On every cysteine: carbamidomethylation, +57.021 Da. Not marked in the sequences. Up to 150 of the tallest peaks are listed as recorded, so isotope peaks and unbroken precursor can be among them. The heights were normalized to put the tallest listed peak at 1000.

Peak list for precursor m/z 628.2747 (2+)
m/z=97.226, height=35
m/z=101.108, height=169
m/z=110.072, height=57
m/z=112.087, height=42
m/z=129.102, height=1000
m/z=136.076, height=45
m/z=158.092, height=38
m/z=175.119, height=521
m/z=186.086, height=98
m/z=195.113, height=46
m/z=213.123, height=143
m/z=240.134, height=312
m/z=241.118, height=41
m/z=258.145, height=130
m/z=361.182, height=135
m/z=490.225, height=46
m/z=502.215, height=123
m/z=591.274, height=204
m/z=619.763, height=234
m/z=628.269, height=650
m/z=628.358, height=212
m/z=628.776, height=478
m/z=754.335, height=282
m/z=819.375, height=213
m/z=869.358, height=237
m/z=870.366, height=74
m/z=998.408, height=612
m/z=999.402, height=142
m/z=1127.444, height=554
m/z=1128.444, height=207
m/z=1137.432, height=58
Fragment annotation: 101.11 -> a1, 112.09 -> Imm-R-17, 136.08 -> Imm-Y, 158.09 -> y1-17, 175.12 -> y1, 240.13 -> b2-18, 241.12 -> b2-17, 258.15 -> b2, 361.18 -> y3, 490.23 -> y4, 502.22 -> b4, 591.27 -> y5, 619.76 -> precursor-17^2+, 754.34 -> y6, 869.36 -> y7, 870.37 -> y7 M+1, 998.41 -> y8, 1127.44 -> y9, 1128.44 -> y9 M+1
Best match: KEEDYTEADR - 0.99
Mods: none
Calculated mass: 1254.5364 Da
Cleavages seen: 8 of 9
Protein's organism: Myxococcus xanthus
Residues whose order the peaks leave open: A8-D9

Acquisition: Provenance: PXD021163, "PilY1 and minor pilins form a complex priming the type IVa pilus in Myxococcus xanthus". The sample derives from Myxococcus xanthus DK 1622. Sample conditions: strain: DK1622 derivative. Digest: trypsin. The instrument used was Q Exactive.